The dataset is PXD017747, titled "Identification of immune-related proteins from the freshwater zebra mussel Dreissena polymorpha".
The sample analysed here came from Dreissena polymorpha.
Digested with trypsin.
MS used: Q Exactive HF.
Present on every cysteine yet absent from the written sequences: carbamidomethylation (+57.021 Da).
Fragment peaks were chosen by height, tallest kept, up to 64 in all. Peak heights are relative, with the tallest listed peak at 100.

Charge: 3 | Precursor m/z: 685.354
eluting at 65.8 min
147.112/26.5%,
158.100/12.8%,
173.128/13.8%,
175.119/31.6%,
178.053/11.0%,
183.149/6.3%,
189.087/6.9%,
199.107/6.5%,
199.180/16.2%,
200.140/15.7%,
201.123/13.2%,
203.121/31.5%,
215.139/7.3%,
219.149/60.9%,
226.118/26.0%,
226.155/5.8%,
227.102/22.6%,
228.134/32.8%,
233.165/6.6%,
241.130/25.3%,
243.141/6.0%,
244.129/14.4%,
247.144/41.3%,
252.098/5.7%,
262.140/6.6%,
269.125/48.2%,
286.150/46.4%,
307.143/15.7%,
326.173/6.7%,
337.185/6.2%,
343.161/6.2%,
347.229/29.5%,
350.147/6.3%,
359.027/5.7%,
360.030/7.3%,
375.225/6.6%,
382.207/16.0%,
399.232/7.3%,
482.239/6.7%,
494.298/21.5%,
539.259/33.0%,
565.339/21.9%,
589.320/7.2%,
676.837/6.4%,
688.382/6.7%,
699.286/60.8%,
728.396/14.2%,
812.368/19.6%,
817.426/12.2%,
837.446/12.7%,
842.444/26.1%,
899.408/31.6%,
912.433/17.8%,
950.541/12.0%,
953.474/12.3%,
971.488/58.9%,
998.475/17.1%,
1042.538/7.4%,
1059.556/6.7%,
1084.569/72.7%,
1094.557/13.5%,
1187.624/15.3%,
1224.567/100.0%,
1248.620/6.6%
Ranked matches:
  VFINLDKPEVSICGYSGR (very strong, 99%)
Modified residues: only the fixed ones; Backbone bonds with an ion: 10 of 17; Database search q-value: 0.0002; From protein: Zinc finger CHCC-type domain-containing protein (DPMN_035591, A0A9D4M7U7); Position in protein: 98-115; Organism: Dreissena polymorpha; Residues the ladder does not order: V1-F2, I3-D6, P8-E9, Y15-G17
Marked peaks:
147.112/26.5% ?,
158.100/12.8% ?,
173.128/13.8% ?,
175.119/31.6% y1,
178.053/11.0% ?,
183.149/6.3% ?,
189.087/6.9% ?,
199.107/6.5% ?,
199.180/16.2% ?,
200.140/15.7% ?,
201.123/13.2% ?,
203.121/31.5% ?,
215.139/7.3% ?,
219.149/60.9% a2,
226.118/26.0% ?,
226.155/5.8% ?,
227.102/22.6% ?,
228.134/32.8% ?,
233.165/6.6% ?,
241.130/25.3% ?,
243.141/6.0% ?,
244.129/14.4% ?,
247.144/41.3% b2,
252.098/5.7% ?,
262.140/6.6% ?,
269.125/48.2% ?,
286.150/46.4% ?,
307.143/15.7% ?,
326.173/6.7% int PEV,
337.185/6.2% ?,
343.161/6.2% int NLD,
347.229/29.5% ?,
350.147/6.3% y6^2+,
359.027/5.7% ?,
360.030/7.3% ?,
375.225/6.6% ?,
382.207/16.0% ?,
399.232/7.3% ?,
482.239/6.7% y4,
494.298/21.5% ?,
539.259/33.0% y5,
565.339/21.9% ?,
589.320/7.2% ?,
676.837/6.4% y12^2+,
688.382/6.7% ?,
699.286/60.8% y6,
728.396/14.2% ?,
812.368/19.6% y7,
817.426/12.2% ?,
837.446/12.7% ?,
842.444/26.1% ?,
899.408/31.6% y8,
912.433/17.8% ?,
950.541/12.0% ?,
953.474/12.3% ?,
971.488/58.9% ?,
998.475/17.1% y9,
1042.538/7.4% ?,
1059.556/6.7% ?,
1084.569/72.7% ?,
1094.557/13.5% ?,
1187.624/15.3% ?,
1224.567/100.0% y11,
1248.620/6.6% ?